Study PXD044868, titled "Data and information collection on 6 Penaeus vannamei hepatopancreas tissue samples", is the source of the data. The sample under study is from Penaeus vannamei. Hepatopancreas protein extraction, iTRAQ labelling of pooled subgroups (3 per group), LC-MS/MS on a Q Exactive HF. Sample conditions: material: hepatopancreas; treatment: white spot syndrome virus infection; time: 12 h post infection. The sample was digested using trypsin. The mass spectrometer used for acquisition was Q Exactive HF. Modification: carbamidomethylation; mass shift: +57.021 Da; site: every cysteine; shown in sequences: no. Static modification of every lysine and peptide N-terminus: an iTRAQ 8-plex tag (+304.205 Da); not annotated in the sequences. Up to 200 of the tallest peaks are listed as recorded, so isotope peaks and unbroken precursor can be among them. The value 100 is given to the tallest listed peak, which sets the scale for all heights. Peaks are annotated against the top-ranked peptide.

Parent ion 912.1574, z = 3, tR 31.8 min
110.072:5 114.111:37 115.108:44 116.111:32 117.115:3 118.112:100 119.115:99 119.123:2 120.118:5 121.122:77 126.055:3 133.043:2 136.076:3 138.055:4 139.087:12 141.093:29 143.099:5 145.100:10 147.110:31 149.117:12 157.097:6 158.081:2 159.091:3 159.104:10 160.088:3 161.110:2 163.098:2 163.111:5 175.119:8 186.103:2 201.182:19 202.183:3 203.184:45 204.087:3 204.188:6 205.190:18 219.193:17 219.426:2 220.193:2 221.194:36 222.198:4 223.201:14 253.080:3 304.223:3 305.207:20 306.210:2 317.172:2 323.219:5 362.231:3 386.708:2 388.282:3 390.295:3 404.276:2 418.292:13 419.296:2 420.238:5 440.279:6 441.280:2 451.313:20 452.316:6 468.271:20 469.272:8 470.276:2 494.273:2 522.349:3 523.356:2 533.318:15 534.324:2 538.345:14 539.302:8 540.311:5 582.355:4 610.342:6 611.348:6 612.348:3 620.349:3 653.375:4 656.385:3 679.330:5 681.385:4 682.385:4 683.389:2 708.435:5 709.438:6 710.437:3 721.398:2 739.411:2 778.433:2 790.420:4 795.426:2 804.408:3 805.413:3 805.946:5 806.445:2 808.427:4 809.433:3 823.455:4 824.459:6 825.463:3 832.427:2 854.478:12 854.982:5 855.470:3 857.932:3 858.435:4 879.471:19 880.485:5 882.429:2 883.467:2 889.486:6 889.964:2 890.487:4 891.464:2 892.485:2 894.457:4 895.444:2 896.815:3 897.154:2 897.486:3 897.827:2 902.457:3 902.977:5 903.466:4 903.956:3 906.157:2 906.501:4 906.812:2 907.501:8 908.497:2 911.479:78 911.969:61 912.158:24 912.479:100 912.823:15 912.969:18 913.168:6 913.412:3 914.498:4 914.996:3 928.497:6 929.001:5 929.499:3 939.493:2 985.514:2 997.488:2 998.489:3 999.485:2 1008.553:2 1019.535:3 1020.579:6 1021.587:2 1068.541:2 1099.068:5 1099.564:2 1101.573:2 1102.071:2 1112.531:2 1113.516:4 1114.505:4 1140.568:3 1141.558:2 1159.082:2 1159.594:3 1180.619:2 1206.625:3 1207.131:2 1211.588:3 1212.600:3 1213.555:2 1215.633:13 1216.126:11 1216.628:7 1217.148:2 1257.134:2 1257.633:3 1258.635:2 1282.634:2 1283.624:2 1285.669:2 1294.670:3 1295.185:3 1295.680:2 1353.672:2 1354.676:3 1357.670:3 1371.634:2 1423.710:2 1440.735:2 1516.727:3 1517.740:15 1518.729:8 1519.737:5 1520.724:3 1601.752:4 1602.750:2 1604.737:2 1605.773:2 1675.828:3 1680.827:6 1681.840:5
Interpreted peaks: 451.313 -> y1+ +K; 538.345 -> y2+ +S; 653.375 -> y3+ +D; 879.471 -> y5+ +PE; 656.385 -> y6++ +K; 857.932 -> y10++; 1101.573 -> y15++; 1159.082 -> y16++ +D; 418.292 -> b1+ +I; 533.318 -> b2+ +D; 620.349 -> b3+ +S; 721.398 -> b4+ +T; 808.427 -> b5+ +S; 907.501 -> b6+ +V; 1020.579 -> b7+ +I; 1180.619 -> b8+ +C; 1423.710 -> b11+ +GGE; 928.497 -> b12++ +K; 1099.068 -> b15++ +PED; 790.420 -> b5-H2O+; 889.486 -> b6-H2O+; 390.295 -> a1+; 906.157 -> prec-H2O+++; 912.158 -> prec+++; 133.043 -> imm. C(cam); 305.207 -> tag ion; 114.111 -> tag reporter; 115.108 -> tag reporter; 116.111 -> tag reporter; 117.115 -> tag reporter; 118.112 -> tag reporter; 119.115 -> tag reporter; 119.123 -> tag reporter; 120.118 -> tag reporter; 121.122 -> tag reporter; 306.210 -> tag ion iso1; 419.296 -> b1+ iso1; 452.316 -> y1+ iso1; 534.324 -> b2+ iso1; 809.433 -> b5+ iso1; 858.435 -> y10++ iso1; 890.487 -> b6-H2O+ iso1; 908.497 -> b6+ iso1; 929.001 -> b12++ iso1; 929.499 -> b12++ iso2; 1021.587 -> b7+ iso1; 1099.564 -> b15++ iso1; 1102.071 -> y15++ iso1
Top candidate: IDSTSVICGGEKPEDSK
Estimated probability: 99%
Lower-ranked matches: none close
Mods: only the fixed ones
Molecular formula: C95[13C]21H196N29[15N]3O40S
Precursor error: -4.4 ppm
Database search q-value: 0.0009
Taxon: Penaeus vannamei
Observed mass: 2733.450 Da
Order not fixed by the main ion series: G9-E11, P13-E14